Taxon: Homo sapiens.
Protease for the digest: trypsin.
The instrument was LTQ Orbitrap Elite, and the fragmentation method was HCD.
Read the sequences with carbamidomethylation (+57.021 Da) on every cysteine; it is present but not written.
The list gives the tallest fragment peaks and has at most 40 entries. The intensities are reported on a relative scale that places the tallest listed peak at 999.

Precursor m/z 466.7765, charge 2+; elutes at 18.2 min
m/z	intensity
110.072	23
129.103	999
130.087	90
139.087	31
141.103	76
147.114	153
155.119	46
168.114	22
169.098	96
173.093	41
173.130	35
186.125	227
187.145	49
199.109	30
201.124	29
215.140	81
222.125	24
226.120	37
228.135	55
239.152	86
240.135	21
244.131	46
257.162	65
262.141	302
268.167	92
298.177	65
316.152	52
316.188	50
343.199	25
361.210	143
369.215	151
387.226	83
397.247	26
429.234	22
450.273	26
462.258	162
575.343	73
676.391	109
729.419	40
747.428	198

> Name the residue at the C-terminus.
K, that is, lysine.

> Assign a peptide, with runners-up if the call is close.
1) GKATLTVDK	0.99

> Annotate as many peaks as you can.
- y(1)-H2O+, 129.103
- y(1)-NH3+, 130.087
- y(1)+, 147.114
- b(2)-H2O+, 168.114
- b(2)-NH3+, 169.098
- internal AT, 173.093
- internal TV-CO, 173.130
- b(2)+, 186.125
- internal TL-CO, 187.145
- internal TV, 201.124
- internal TL, 215.140
- b(3)-H2O+, 239.152
- b(3)-NH3+, 240.135
- y(2)-H2O+, 244.131
- b(3)+, 257.162
- y(2)+, 262.141
- internal TLT-H2O, 298.177
- internal TVD, 316.152
- internal TLT, 316.188
- y(3)-H2O+, 343.199
- y(3)+, 361.210
- internal ATLT, 387.226
- internal LTVD, 429.234
- y(4)+, 462.258
- y(5)+, 575.343
- y(6)+, 676.391
- y(7)-H2O+, 729.419
- y(7)+, 747.428

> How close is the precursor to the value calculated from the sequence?
m/z (calc) = 466.7742; error = +4.9 ppm.

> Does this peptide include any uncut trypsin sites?
The chain stayed uncut after K2, which makes 1.